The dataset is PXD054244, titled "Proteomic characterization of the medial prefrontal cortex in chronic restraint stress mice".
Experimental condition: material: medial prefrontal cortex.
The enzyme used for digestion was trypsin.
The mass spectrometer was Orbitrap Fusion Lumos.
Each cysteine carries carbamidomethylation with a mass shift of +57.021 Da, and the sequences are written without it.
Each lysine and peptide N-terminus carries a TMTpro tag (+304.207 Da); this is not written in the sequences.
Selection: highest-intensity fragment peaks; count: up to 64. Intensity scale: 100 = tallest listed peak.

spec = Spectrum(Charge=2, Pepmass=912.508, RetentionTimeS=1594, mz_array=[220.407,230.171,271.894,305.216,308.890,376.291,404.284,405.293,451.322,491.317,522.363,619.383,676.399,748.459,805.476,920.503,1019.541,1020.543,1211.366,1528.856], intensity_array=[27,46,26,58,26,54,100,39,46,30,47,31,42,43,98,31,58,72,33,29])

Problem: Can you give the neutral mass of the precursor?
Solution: With 1.00728 as the proton mass, (m/z − 1.00728) × 2 = 1823.001 Da.

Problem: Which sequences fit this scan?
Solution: VSQGVEDGPEAK, 0.99

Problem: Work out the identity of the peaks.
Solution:
cleaved tag 305.22
a1 376.29
b1 404.28
y1 451.32
b2 491.32
y2 522.36
b3 619.38
b4 676.40
y4 748.46
y5 805.48
y6 920.50
b7 1019.54
b7 isotope 1020.54